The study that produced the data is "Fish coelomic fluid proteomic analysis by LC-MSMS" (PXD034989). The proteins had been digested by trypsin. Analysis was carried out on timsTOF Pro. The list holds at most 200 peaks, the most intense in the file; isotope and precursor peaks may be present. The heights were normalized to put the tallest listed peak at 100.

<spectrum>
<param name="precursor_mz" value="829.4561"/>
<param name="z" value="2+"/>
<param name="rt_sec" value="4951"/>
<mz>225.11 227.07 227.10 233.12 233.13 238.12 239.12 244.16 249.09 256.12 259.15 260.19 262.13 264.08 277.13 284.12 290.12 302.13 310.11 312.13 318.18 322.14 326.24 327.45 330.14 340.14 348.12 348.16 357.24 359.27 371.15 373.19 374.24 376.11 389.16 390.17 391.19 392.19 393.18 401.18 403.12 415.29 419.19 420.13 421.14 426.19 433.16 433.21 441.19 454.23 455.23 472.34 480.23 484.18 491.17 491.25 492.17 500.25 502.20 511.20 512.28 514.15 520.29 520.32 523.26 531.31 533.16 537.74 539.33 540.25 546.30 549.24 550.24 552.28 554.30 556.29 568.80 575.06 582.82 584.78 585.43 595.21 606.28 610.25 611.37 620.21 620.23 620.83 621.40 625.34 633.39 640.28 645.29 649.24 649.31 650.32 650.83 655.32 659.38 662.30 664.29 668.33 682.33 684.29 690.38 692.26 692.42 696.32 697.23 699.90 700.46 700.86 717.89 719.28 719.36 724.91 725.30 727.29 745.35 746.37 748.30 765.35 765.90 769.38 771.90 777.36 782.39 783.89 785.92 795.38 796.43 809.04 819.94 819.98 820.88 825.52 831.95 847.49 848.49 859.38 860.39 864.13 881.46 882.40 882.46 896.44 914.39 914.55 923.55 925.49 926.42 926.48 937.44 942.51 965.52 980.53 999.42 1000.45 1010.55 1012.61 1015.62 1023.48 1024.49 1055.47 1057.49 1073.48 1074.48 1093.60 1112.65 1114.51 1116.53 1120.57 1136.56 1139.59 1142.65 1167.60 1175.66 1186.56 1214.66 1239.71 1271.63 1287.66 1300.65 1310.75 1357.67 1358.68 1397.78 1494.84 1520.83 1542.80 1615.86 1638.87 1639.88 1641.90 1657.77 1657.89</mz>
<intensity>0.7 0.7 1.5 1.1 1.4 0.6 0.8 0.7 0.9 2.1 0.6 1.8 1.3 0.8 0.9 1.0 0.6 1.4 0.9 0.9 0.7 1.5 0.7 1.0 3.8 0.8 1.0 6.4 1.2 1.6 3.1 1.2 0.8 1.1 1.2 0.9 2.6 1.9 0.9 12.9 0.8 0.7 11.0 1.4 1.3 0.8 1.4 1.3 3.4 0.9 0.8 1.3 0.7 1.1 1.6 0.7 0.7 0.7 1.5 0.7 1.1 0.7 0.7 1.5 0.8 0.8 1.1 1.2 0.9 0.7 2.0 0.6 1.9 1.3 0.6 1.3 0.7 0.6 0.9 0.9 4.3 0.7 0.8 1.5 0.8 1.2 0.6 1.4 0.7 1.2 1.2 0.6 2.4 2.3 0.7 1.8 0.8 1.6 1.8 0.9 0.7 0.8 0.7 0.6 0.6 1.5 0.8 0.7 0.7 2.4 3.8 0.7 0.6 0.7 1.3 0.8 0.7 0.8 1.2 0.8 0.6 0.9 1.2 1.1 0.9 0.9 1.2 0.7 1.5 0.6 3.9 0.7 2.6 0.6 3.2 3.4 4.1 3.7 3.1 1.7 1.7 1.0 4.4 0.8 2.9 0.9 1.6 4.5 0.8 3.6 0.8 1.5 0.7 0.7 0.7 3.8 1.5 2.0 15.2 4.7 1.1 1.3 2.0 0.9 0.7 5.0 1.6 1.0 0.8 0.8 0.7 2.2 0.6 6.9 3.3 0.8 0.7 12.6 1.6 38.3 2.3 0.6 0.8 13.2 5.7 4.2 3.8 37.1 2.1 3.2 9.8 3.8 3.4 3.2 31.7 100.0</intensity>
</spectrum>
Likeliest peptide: YPSAPEVDVDILVIK
Chance of being right: 0.99
PTMs: none | Backbone bonds with an ion: 13 of 14 | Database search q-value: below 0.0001 | Residues the ladder does not order: I14-K15
Fragment ions:
233.13 → a2
260.19 → y2
326.24 → internal ILV
330.14 → b3-H2O
348.16 → b3
359.27 → y3
391.19 → a4
401.18 → b4-H2O
419.19 → b4
441.19 → internal PEVD
472.34 → y4
585.43 → y5
645.29 → b6
690.38 → y13-H2O++
700.46 → y6
859.38 → b8
860.39 → b8 isotope
914.55 → y8
1055.47 → b10-H2O
1073.48 → b10
1074.48 → b10 isotope
1142.65 → y10
1186.56 → b11
1239.71 → y11
1310.75 → y12
1397.78 → y13
1494.84 → y14
1657.89 → precursor
Further peaks fit a co-eluting peptide: DSVSMEYVDLYLPK, charge 2, m/z 829.90; its peaks: y2 244.16, b3 302.13, y3 357.24, y5 633.39, b6 649.24, y7 847.49, y8 1010.55, y9 1139.59